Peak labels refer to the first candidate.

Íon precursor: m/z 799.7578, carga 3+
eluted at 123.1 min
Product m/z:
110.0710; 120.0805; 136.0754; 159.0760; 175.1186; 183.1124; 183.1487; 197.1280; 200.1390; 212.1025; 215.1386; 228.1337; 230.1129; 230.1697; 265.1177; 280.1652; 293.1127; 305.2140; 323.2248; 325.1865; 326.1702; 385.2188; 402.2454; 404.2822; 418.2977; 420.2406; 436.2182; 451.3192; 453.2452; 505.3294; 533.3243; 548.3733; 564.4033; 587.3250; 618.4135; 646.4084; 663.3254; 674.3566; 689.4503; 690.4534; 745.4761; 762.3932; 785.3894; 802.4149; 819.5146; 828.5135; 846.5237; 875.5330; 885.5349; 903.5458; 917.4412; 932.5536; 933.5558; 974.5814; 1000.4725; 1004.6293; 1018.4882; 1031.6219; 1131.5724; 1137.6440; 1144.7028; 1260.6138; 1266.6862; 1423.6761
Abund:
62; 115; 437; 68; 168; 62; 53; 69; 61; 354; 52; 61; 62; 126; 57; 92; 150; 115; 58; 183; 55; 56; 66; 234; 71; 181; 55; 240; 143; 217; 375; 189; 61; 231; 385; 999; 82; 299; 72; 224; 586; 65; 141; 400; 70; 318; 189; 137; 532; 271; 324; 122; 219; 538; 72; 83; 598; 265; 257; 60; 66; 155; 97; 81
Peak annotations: 175.1186 y1 +R, 402.2454 y4 +GGL, 587.3250 y7 +GGA, 674.3566 y8 +S, 802.4149 y9 +Q, 917.4412 y10 +D, 1018.4882 y11 +T, 1131.5724 y12 +I, 1260.6138 y13 +E, 1423.6761 y14 +Y, 420.2406 b1 +[TMTpro]-D, 533.3243 b2 +L, 646.4084 b3 +L, 745.4761 b4 +V, 846.5237 b5 +T, 903.5458 b6 +G, 974.5814 b7 +A, 1137.6440 b8 +Y, 1266.6862 b9 +E, 385.2188 y4-NH3, 785.3894 y9-NH3, 1000.4725 y11-H2O, 828.5135 b5-H2O, 885.5349 b6-H2O, 505.3294 a2, 618.4135 a3, 159.0760 internal TG, 197.1280 internal IT-H2O, 212.1025 internal TGA-H2O, 215.1386 internal IT, 228.1337 internal GGL, 230.1129 internal TGA, 265.1177 internal YE-CO, 293.1127 internal YE, 136.0754 immonium Y, 305.2140 whole tag
Peptide call: [TMTpro]-DLLVTGAYEITDQSGGAGGLR 99%
PTMs: a TMTpro tag on the N-terminus
Precursor error: +0.3 ppm
Intensity explained: 73%
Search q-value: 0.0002
Precursor neutral mass: 2396.252 Da
Residues the ladder does not order: G15-A17, G18-L20

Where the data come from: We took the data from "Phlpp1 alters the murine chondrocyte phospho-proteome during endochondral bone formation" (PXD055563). Taxonomy: Mus musculus. Sample details: material: chondrocytes; extract: total protein (unenriched); fraction: 01. Digestion enzyme: trypsin. Spectra were acquired on Orbitrap Fusion Lumos.